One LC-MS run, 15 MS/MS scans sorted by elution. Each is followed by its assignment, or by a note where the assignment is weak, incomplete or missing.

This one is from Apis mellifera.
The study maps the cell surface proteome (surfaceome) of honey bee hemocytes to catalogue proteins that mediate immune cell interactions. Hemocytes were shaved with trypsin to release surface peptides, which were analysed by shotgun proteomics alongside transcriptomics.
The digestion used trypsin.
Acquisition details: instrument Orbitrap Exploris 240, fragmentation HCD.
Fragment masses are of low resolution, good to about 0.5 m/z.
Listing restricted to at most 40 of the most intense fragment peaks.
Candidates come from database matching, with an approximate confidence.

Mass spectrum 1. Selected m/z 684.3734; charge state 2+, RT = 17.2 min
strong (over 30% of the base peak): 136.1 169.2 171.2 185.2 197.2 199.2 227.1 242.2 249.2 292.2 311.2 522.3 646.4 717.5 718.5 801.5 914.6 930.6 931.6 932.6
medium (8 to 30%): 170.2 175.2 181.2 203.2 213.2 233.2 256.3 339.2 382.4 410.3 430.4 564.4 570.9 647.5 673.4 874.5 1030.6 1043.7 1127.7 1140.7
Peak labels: 171.2 [b2], 175.2 [y1], 242.2 [b3], 339.2 [b4], 430.4 [y5-NH3], 646.4 [y8], 717.5 [y9], 930.6 [y12]
Peptide call: IGAPVGGVAGAAGGTGR
P(correct): 0.90
Close rivals: none
PTMs: none
Matched intensity: 18%
Taxon: Apis mellifera
Stretches of unproven order: I1-G2, G6-V8, G10-G16

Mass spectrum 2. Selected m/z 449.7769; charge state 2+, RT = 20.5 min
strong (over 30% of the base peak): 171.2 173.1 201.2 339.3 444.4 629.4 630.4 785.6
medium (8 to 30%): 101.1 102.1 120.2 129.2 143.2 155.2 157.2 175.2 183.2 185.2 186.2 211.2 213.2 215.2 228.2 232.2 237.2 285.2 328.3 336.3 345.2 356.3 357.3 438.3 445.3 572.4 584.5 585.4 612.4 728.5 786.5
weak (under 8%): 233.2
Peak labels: 143.2 [a2], 157.2 [y1-H2O], 171.2 [b2], 175.2 [y1], 215.2 [y2-NH3], 232.2 [y2], 328.3 [y3-NH3], 345.2 [y3], 438.3 [b5-NH3], 444.4 [y4], 445.3 [y4 M+1], 572.4 [y5], 612.4 [y6-NH3], 629.4 [y6], 630.4 [y6 M+1], 728.5 [y7], 785.6 [y8], 786.5 [y8 M+1]
Peptide call: LGVGQVIGR
P(correct): 0.99
Close rivals: none
PTMs: none
Matched intensity: 55%
Taxon: Apis mellifera
Stretches of unproven order: none

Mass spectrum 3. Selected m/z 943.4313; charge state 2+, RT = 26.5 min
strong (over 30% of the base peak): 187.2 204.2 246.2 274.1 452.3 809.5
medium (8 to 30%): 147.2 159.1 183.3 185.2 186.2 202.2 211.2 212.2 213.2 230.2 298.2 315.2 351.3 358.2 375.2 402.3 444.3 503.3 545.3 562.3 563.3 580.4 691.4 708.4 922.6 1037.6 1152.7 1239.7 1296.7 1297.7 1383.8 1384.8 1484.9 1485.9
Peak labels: 147.2 [y1], 159.1 [imm(W)], 187.2 [y2-NH3], 204.2 [y2], 246.2 [a2], 274.1 [b2], 351.3 [y3], 402.3 [b3], 452.3 [y4], 503.3 [b4], 562.3 [a5], 563.3 [y5-NH3], 580.4 [y5], 691.4 [y6-NH3], 708.4 [y6], 809.5 [y7], 922.6 [y8], 1037.6 [y9], 1152.7 [y10], 1239.7 [y11], 1296.7 [y12], 1297.7 [y12 M+1], 1383.8 [y13], 1384.8 [y13 M+1], 1484.9 [y14], 1485.9 [y14 M+1]
Peptide call: SWQTSGSDDLTQQTFGK
P(correct): 0.99
Close rivals: none
PTMs: none
Matched intensity: 76%
Stretches of unproven order: S1-W2

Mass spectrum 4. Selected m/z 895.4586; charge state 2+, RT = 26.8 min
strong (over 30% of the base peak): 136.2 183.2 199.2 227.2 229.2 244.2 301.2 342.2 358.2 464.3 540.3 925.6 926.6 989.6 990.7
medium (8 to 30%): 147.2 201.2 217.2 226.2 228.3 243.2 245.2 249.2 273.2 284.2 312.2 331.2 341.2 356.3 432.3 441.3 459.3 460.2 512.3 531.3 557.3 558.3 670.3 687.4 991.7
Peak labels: 147.2 [y1], 183.2 [b2-H2O], 201.2 [b2], 226.2 [y2-H2O], 227.2 [y2-NH3], 244.2 [y2], 312.2 [b3-H2O], 432.3 [y4], 531.3 [y5], 670.3 [b6-NH3], 687.4 [b6], 989.6 [y9], 990.7 [y9 M+1]
Peptide call: ISENENIPIM[+15.9949]TVSTPK picked at isotope +1
P(correct): 0.90
Close rivals: none
PTMs: oxidation on M10
Matched intensity: 38%
Taxon: Apis mellifera
Stretches of unproven order: I1-S2, E3-N6, P8-T11, S13-T14

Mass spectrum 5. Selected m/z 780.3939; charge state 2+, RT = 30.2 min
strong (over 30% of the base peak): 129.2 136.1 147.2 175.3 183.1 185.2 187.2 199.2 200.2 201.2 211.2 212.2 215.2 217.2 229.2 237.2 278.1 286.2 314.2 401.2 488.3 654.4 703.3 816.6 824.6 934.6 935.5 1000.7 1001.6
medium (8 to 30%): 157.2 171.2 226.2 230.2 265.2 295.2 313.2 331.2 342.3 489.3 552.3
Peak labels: 129.2 [y1-H2O], 147.2 [y1], 201.2 [a2], 211.2 [b2-H2O], 229.2 [b2], 278.1 [y2], 313.2 [b3-NH3], 488.3 [y4], 489.3 [y4 M+1], 703.3 [y6], 816.6 [y7], 1000.7 [y9], 1001.6 [y9 M+1]
Peptide call: IDTDNPSITNPLMK picked at isotope +1
P(correct): 0.99
Close rivals: none
PTMs: none
Matched intensity: 39%
Taxon: Apis mellifera
Stretches of unproven order: I1-D2, T3-N5, P6-S7, T9-N10, P11-L12

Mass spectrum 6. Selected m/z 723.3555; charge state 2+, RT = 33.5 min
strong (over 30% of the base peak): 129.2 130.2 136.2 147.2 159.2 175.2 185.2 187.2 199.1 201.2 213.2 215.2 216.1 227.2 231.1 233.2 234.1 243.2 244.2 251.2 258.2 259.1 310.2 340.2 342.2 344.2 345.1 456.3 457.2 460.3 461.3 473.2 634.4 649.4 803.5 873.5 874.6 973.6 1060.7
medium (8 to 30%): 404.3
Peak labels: 129.2 [b2], 159.2 [imm(W)], 175.2 [y1], 258.2 [b3], 456.3 [b5-H2O], 460.3 [y3], 873.5 [y7]
Peptide call: AGEESVANLDWVR
P(correct): 0.70
Close rivals: none

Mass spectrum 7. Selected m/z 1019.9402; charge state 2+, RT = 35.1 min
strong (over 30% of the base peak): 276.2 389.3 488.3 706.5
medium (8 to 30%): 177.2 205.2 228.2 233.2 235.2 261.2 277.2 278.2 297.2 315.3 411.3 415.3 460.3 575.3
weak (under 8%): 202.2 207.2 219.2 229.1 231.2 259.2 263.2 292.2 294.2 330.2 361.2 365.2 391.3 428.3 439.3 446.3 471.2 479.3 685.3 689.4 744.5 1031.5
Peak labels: 177.2 [a2], 205.2 [b2], 259.2 [b3-NH3], 276.2 [b3], 294.2 [y2], 365.2 [y3], 411.3 [a4], 439.3 [b4], 479.3 [y4]
Peptide call: GFAYVEFETADEAENAM[+15.9949]K picked at isotope +1
P(correct): 0.65
Close rivals: none

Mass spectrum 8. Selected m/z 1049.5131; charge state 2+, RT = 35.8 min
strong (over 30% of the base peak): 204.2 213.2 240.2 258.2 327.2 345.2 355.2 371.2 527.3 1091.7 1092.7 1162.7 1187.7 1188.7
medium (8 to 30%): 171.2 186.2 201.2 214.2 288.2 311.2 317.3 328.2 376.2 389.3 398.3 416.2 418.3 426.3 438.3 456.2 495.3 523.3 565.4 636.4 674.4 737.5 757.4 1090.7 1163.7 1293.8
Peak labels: 171.2 [b2-H2O], 186.2 [y2-H2O], 204.2 [y2], 258.2 [b3-H2O], 317.3 [y3], 371.2 [b4-H2O], 389.3 [b4], 418.3 [y4], 565.4 [y5], 636.4 [y6], 737.5 [y7], 1091.7 [y11], 1092.7 [y11 M+1], 1162.7 [y12], 1163.7 [y12 M+1], 1293.8 [y13]
Peptide call: STSLSEQAMAPAGETAFTIGK picked at isotope +1
P(correct): 0.99
Close rivals: none
PTMs: none
Matched intensity: 43%
Taxon: Apis mellifera
Stretches of unproven order: S1-L4, S5-A8, P11-E14, G20-K21

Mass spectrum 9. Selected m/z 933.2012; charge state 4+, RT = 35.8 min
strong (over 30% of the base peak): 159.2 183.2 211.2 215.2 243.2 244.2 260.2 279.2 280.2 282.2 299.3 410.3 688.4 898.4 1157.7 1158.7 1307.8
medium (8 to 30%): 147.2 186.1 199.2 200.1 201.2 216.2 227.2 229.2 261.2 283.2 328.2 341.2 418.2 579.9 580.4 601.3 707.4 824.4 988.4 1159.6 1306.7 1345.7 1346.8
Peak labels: 147.2 [y1], 215.2 [a2], 243.2 [b2], 260.2 [y2], 601.3 [y5], 688.4 [y6], 824.4 [b14++ or b22+++], 988.4 [b17++], 1157.7 [y10], 1158.7 [y10 M+1], 1345.7 [y12], 1346.8 [y12 M+1]
Peptide call: IEEDKKDDNVMESNVEVPLAQSTPENESNNIIK picked at isotope +1
P(correct): 0.90
Close rivals: none
PTMs: none
Matched intensity: 34%
Taxon: Apis mellifera
Stretches of unproven order: I1-E2, E3-V17, P18-Q21, S22-T23, P24-E27, N29-I31

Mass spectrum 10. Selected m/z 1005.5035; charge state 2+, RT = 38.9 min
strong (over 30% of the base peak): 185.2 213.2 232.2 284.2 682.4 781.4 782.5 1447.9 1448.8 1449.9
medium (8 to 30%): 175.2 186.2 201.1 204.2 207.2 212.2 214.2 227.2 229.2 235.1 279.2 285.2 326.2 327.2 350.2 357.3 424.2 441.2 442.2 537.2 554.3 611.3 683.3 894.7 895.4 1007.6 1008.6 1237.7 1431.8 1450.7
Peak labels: 175.2 [y1], 185.2 [a2], 213.2 [b2], 232.2 [y2], 284.2 [b3], 611.3 [y5], 682.4 [y6], 683.3 [y6 M+1], 781.4 [y7], 894.7 [y8], 1007.6 [y9], 1447.9 [y13]
Peptide call: LVAYDPNNDLIVASYEGR picked at isotope +1
P(correct): 0.98
Close rivals: none
PTMs: none
Matched intensity: 43%
Taxon: Apis mellifera
Stretches of unproven order: L1-V2, Y4-D5, P6-D9, S14-E16

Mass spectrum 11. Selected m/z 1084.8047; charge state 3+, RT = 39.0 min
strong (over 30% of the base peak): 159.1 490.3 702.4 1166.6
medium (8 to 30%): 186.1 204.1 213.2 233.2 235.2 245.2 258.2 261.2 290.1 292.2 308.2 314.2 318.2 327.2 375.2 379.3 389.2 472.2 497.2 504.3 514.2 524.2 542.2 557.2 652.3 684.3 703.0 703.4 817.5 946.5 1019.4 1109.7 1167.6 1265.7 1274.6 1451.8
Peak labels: 159.1 [imm(W)], 261.2 [y2], 290.1 [b3-H2O], 308.2 [b3], 318.2 [y3], 379.3 [b4], 389.2 [y4], 490.3 [y5], 524.2 [b5-H2O], 542.2 [b5], 652.3 [b6-H2O], 684.3 [y7-H2O], 702.4 [y7], 817.5 [y8], 946.5 [y9], 1109.7 [y10], 1166.6 [y11], 1167.6 [y11 M+1], 1265.7 [y12], 1451.8 [y13]
Peptide call: GSYAYQPYNENTGADGIWVGYEDPDTAGNK
P(correct): 0.90
Close rivals: none
PTMs: none
Matched intensity: 68%
Taxon: Apis mellifera
Stretches of unproven order: G1-Y3, Q6-I17, P24-D25, N29-K30

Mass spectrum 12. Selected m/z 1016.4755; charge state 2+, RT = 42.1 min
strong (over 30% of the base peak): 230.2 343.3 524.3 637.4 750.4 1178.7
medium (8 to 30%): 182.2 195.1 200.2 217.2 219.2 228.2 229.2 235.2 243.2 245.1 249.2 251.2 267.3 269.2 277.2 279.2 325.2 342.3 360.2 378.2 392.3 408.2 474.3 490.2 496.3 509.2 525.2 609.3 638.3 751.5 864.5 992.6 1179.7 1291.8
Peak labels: 182.2 [y1], 251.2 [y2-H2O], 269.2 [y2], 496.3 [a5], 524.3 [b5], 609.3 [a6 or y5-H2O], 637.4 [b6], 638.3 [b6 M+1], 750.4 [b7], 751.5 [b7 M+1], 864.5 [b8], 992.6 [b9], 1178.7 [b11], 1179.7 [b11 M+1], 1291.8 [b12]
Peptide call: SDSPHIINQGEINNLMSY
P(correct): 0.99
Close rivals: none
PTMs: none
Matched intensity: 37%
Taxon: Apis mellifera
Stretches of unproven order: S1-H5, G10-E11, N13-M16

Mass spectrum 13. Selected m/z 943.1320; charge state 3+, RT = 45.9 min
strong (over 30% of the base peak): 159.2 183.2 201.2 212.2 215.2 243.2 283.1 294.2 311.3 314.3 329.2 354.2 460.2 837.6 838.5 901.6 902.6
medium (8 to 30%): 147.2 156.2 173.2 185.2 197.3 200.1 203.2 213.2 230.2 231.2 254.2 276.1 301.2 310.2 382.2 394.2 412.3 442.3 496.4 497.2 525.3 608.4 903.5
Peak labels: 147.2 [y1], 159.2 [imm(W)], 197.3 [y3++], 215.2 [a2], 243.2 [b2], 276.1 [y2-H2O], 294.2 [y2], 314.3 [b3], 442.3 [b5], 525.3 [b6-H2O], 901.6 [y8], 902.6 [y8 M+1]
Peptide call: LEAGATVMVWSADIGASHEPPSNIVM[+15.9949]K picked at isotope +1
P(correct): 0.90
Close rivals: none
PTMs: oxidation on M26
Matched intensity: 40%
Taxon: Apis mellifera
Stretches of unproven order: L1-E2, G4-A5, T6-E19, P20-I24

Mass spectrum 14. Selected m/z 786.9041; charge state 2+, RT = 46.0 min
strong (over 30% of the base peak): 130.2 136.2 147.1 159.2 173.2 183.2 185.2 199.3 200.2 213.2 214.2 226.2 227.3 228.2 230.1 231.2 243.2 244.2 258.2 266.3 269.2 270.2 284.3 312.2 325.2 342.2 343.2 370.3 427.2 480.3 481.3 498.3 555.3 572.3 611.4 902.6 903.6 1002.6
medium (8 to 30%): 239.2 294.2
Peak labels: 231.2 [b2], 269.2 [y2], 312.2 [b3-H2O], 370.3 [y3], 427.2 [b4-NH3], 498.3 [y4], 555.3 [b5-NH3], 572.3 [b5], 611.4 [y5], 902.6 [y8]
Peptide call: ETVNQVGSFIQTHL
P(correct): 0.99
Close rivals: none
PTMs: none
Matched intensity: 27%
Taxon: Apis mellifera
Stretches of unproven order: E1-T2, V3-Q5, G7-F9, H13-L14

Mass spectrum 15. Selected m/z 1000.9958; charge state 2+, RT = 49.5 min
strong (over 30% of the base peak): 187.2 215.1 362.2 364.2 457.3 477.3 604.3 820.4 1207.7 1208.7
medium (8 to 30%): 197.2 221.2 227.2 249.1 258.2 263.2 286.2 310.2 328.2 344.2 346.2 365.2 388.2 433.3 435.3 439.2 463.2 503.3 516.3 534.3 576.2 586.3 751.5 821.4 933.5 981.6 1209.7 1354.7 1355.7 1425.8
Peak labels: 187.2 [a2], 197.2 [b2-H2O], 215.1 [b2], 258.2 [y2-NH3], 344.2 [b3-H2O], 362.2 [b3], 388.2 [y3], 477.3 [b4], 503.3 [y4], 576.2 [b5], 586.3 [y5-H2O], 604.3 [y5], 751.5 [y6], 820.4 [y14++], 981.6 [y8], 1207.7 [y10], 1208.7 [y10 M+1], 1354.7 [y11], 1355.7 [y11 M+1], 1425.8 [y12]
Peptide call: ITFDVAFPETEFTDIQK
P(correct): 0.99
Close rivals: none
PTMs: none
Matched intensity: 56%
Taxon: Apis mellifera
Stretches of unproven order: I1-T2, P8-E9, T10-E11, I15-K17